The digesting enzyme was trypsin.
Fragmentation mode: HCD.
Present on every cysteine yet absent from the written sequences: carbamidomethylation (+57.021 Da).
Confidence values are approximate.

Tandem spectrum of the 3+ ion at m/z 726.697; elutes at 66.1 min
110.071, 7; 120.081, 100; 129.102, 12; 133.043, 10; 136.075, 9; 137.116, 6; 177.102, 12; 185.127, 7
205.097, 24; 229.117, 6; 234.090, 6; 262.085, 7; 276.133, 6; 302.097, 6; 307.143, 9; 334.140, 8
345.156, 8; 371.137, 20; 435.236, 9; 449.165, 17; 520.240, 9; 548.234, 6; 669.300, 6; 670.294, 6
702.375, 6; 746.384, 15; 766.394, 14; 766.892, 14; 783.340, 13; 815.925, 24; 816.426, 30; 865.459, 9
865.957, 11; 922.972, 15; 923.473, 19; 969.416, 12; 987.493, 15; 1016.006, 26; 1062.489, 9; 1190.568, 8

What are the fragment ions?
* 307.143 = y2+ +CK
* 435.236 = y3+ +K
* 746.384 = y6+ +PVD
* 1062.489 = y9+ +DSN
* 766.394 = y13++
* 815.925 = y14++ +V
* 865.459 = y15++ +V
* 922.972 = y16++ +D
* 987.493 = y17++ +E
* 1016.006 = y18++ +G
* 205.097 = b2+ +FG
* 334.140 = b3+ +E
* 449.165 = b4+ +D
* 548.234 = b5+ +V
* 129.102 = y1-H2O+
* 177.102 = a2+
* 520.240 = a5+
* 229.117 = int VE
* 302.097 = int GED
* 120.081 = imm F
* 133.043 = imm C(cam)
* 766.892 = y13++ 13C
* 816.426 = y14++ 13C
* 865.957 = y15++ 13C
* 923.473 = y16++ 13C

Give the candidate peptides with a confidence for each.
FGEDVVEVIKDSNPVDKCK
Certainty: 99%

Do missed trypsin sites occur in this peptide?
Missed after K10 and K17; count 2.

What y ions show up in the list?
y2, y3, y6, y9, y13, y14, y15, y16, y17 and y18.

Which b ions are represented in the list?
b2, b3, b4 and b5.